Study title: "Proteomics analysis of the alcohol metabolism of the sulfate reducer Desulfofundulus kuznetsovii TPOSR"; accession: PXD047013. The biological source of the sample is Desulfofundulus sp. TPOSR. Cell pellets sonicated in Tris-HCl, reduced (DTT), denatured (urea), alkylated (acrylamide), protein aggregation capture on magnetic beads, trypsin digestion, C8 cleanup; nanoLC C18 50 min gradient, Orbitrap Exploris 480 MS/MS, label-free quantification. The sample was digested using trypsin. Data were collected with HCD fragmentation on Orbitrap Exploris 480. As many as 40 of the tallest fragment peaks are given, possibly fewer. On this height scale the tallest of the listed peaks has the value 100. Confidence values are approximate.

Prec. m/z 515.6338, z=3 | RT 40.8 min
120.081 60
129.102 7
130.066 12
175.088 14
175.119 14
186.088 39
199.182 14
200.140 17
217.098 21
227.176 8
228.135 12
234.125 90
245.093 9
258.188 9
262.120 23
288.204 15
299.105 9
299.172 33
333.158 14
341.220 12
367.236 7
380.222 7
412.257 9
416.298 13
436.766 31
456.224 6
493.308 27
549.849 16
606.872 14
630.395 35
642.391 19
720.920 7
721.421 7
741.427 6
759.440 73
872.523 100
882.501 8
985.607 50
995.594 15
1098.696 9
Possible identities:
1. NFANLLLEDVKIR, probability 0.99
Modified residues: none
Formula: C70H117N19O20
Precursor mass error: +4.7 ppm
Observed mass: 1543.880 Da
Order not shown by the fragments: N1-F2
Marked peaks:
| m/z | ion |
|---|---|
| 120.081 | Imm-F |
| 175.119 | y1 |
| 186.088 | internal AN |
| 199.182 | internal LL-28 |
| 200.140 | y3-17^2 |
| 227.176 | internal LL |
| 228.135 | internal NL |
| 234.125 | a2 |
| 245.093 | b2-17 |
| 258.188 | y4^2 |
| 262.120 | b2 |
| 288.204 | y2 |
| 299.172 | internal ANL |
| 333.158 | b3 |
| 341.220 | internal NLL |
| 380.222 | y6^2 |
| 412.257 | internal ANLL |
| 416.298 | y3 |
| 436.766 | y7^2 |
| 493.308 | y8^2 |
| 549.849 | y9^2 |
| 606.872 | y10^2 |
| 630.395 | y5 |
| 642.391 | y11^2 |
| 741.427 | y6-18 |
| 759.440 | y6 |
| 872.523 | y7 |
| 985.607 | y8 |
| 1098.696 | y9 |